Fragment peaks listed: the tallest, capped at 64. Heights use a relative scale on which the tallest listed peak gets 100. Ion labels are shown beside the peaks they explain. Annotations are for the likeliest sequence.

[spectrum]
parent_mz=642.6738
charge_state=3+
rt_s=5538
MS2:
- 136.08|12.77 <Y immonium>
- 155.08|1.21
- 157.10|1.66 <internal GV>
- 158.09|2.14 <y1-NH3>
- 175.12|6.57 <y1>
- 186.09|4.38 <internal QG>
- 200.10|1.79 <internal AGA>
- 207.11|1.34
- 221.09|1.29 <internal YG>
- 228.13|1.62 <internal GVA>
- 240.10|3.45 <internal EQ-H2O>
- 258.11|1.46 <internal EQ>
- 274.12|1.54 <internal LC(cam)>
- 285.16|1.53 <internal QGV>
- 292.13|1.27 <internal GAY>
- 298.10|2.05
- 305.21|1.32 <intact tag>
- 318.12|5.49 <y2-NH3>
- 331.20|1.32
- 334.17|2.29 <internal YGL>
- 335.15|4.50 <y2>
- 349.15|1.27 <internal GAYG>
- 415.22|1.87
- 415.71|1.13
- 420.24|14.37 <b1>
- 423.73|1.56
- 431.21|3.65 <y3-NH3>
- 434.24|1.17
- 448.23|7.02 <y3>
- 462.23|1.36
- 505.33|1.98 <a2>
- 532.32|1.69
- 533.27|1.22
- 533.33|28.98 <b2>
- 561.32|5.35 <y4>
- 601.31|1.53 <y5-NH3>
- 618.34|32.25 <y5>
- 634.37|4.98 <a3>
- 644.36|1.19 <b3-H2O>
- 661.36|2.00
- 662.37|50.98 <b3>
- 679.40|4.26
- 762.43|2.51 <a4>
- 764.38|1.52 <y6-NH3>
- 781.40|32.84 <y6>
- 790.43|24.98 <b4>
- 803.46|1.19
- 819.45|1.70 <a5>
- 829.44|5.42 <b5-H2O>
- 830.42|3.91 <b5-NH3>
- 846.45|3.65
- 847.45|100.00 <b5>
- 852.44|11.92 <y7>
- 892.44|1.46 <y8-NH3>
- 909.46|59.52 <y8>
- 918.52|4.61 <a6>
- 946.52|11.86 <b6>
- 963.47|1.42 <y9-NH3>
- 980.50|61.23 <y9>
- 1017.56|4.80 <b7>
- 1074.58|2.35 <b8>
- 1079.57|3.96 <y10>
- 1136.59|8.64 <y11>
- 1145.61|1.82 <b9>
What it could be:
#1 (tmtpro)-DLEQGVAGAYGLLC(cam)R: confident
Elemental formula: C77[13C]7H137N21[15N]2O26S
Theoretical neutral mass: 1925.0001 Da
Share of listed intensity explained: 95%
Bond coverage: 14 of 14
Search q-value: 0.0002
Measured neutral mass: 1925.000 Da
Order taken from the database: none

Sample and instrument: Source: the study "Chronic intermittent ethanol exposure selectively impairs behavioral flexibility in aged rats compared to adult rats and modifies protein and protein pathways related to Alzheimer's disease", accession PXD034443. The biological source of the sample is Rattus norvegicus. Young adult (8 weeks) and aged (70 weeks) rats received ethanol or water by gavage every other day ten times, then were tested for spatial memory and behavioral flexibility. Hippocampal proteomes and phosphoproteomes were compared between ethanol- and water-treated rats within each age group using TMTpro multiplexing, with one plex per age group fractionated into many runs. Sample details: material: hippocampus; time: young adult (8 weeks old at start); tmt mix: ethanol gavage and water gavage rats; fraction: 2. Digestion: trypsin. Analysis was carried out on Q Exactive HF.